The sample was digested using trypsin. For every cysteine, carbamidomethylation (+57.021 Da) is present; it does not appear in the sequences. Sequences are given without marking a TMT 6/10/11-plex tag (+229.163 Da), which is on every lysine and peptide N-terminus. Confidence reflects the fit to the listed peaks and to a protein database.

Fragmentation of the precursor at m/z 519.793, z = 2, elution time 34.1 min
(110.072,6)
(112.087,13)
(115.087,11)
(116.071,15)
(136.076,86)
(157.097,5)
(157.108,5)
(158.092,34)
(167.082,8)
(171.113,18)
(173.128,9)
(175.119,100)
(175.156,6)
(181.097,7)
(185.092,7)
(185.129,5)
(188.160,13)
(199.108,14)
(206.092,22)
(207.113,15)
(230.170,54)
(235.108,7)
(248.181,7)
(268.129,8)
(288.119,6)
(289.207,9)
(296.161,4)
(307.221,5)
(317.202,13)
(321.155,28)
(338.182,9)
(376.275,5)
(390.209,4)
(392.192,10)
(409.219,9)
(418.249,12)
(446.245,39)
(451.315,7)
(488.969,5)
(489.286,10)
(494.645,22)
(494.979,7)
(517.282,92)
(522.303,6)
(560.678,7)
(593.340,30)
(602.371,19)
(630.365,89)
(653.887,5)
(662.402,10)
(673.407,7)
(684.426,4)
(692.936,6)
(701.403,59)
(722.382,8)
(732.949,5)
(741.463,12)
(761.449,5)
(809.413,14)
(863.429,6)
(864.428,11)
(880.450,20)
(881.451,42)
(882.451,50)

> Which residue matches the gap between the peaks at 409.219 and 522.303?
Gap of 113.084 observed, consistent with residue mass 113.084 for leucine or isoleucine (L/I).

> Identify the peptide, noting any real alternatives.
SEALAYR, 0.99

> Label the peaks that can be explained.
- 175.119: y_1
- 517.282: b_3
- 630.365: b_4
- 136.076: immonium Y
- 701.403: b_5
- 230.170: tag ion
- 446.245: b_2
- 158.092: y_1-NH3
- 593.340: y_5
- 321.155: y_2-NH3
- 602.371: a_4
- 207.113: AY-CO internal
- 112.087: immonium R-NH3
- 317.202: b_1
- 418.249: a_2
- 392.192: y_3-NH3
- 489.286: a_3
- 289.207: a_1
- 338.182: y_2
- 409.219: y_3
- 722.382: y_6
- 235.108: AY internal
- 673.407: a_5
- 522.303: y_4
- 185.129: AL internal
- 157.108: y_1-H2O

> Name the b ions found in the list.
b1, b2, b3, b4 and b5.